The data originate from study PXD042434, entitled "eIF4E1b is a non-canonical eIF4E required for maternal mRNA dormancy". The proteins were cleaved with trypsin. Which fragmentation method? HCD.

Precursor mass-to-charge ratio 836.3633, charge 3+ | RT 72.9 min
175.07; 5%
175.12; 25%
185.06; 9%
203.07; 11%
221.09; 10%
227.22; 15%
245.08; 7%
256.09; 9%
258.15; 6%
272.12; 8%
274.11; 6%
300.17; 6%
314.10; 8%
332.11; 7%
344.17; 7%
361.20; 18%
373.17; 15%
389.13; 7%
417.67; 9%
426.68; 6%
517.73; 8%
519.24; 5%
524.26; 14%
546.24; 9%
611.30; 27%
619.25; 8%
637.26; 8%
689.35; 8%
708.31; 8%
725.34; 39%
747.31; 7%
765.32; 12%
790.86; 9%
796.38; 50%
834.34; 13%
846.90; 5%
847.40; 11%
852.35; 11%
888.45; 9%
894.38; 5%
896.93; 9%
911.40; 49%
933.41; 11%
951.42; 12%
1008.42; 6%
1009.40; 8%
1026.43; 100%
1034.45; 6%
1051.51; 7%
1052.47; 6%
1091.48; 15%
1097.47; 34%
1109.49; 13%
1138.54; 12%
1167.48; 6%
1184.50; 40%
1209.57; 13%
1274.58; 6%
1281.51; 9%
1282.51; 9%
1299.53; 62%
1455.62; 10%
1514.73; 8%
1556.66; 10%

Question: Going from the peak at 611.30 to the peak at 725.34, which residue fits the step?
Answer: Peak-to-peak difference 114.04; matches asparagine (N), residue mass 114.04.

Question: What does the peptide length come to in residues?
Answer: Residue count: 24.

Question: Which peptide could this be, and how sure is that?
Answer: YGSGSGQQSVTGVDSADDANSYWR, 99%

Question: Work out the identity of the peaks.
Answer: {"y1": 175.12, "y2": 361.20, "y3": 524.26, "y4": 611.30, "y5": 725.34, "y6": 796.38, "y7": 911.40, "y8": 1026.43, "y9": 1097.47, "y10": 1184.50, "y11": 1299.53, "y13": 1455.62, "y14": 1556.66, "b2": 221.09, "b7": 637.26, "b8": 765.32, "b9": 852.35, "b10": 951.42, "b11": 1052.47, "b12": 1109.49, "y2-NH3": 344.17, "y5-NH3": 708.31, "y7-NH3": 894.38, "y8-H2O": 1008.42, "y8-NH3": 1009.40, "y10-NH3": 1167.48, "y11-H2O": 1281.51, "y11-NH3": 1282.51, "b7-H2O": 619.25, "b8-H2O": 747.31, "b9-H2O": 834.34, "b10-H2O": 933.41, "b11-H2O": 1034.45, "b12-H2O": 1091.48, "internal DS-CO": 175.07, "internal DS-H2O": 185.06, "internal DS": 203.07, "internal DSA-H2O": 256.09, "internal VTG": 258.15, "internal GVD": 272.12, "internal DSA": 274.11, "internal TGVD": 373.17, "internal DSAD": 389.13}

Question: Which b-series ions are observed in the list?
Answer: b2, b7, b8, b9, b10, b11 and b12.

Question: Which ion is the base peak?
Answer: The m/z 1026.43 peak is y8, meaning the last 8 residues (DDANSYWR), charge 1+.

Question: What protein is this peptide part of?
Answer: Stromal cell-derived factor 2-like 1 (sdf2l1, A2BIR7), residues 58 to 81.